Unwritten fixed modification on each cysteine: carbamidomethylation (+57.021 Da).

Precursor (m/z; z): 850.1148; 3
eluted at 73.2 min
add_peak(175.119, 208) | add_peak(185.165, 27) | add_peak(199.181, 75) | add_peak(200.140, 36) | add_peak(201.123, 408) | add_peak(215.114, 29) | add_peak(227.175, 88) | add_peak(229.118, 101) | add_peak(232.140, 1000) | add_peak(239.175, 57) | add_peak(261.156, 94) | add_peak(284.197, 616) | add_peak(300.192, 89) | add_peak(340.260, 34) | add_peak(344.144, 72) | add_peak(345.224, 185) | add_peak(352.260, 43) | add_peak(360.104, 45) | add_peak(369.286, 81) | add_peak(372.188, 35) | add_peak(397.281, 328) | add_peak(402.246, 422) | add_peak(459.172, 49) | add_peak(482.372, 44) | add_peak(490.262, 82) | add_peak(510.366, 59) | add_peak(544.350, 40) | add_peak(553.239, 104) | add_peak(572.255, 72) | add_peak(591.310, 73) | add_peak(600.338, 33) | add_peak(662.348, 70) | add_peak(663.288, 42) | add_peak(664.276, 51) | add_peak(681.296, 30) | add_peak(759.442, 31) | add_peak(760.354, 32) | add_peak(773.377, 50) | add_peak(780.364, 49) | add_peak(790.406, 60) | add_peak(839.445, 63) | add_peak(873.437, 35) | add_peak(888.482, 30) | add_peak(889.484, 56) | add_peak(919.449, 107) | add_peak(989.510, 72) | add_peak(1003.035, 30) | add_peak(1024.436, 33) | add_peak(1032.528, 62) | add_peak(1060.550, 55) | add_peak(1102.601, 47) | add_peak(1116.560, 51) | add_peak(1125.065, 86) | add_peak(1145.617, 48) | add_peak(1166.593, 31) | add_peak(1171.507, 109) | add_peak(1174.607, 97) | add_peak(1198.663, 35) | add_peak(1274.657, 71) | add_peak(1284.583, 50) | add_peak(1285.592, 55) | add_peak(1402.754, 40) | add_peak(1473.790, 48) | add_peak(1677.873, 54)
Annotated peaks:
- y2, 261.156
- y4, 490.262
- y5, 591.310
- y6, 662.348
- y7, 790.406
- y8, 919.449
- y9, 1032.528
- y10, 1145.617
- y12, 1402.754
- y13, 1473.790
- y15, 1677.873
- y15(2+), 839.445
- y18(2+), 1003.035
- y19(2+), 1060.550
- y20(2+), 1125.065
- y21(2+), 1174.607
- b2, 201.123
- b3, 300.192
- b12, 1274.657
- y3-17, 372.188
- y7-17, 773.377
- y20-17(2+), 1116.560
- internal VED, 344.144
- internal EDD, 360.104
- internal VEDD, 459.172
First choice: SIVEDDLVGFAKELLEQATTQNK
Confidence: very strong, 99%
Alternatives: nothing close
Mods: none
Molecular formula: C111H182N28O40
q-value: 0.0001
Source protein: Phosphoglycerate kinase (pgk, B5Y8I0)
Position in protein: 237-259
Species: Coprothermobacter proteolyticus
Measured neutral mass: 2547.323 Da
Order not fixed by the main ion series: S1-I2, D6-V8, G9-F10, T20-Q21, N22-K23

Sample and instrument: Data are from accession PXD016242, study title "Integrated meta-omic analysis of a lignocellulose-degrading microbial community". Sample details: organism: SEM1b microbial consortium (Ruminiclostridium thermocellum, Coprothermobacter proteolyticus, Methanothermobacter thermautotrophicus and others); material: cells from culture; medium: spruce cellulose medium; time: 23 h. The peptides result from digestion with trypsin. Which instrument and fragmentation? Q Exactive and HCD.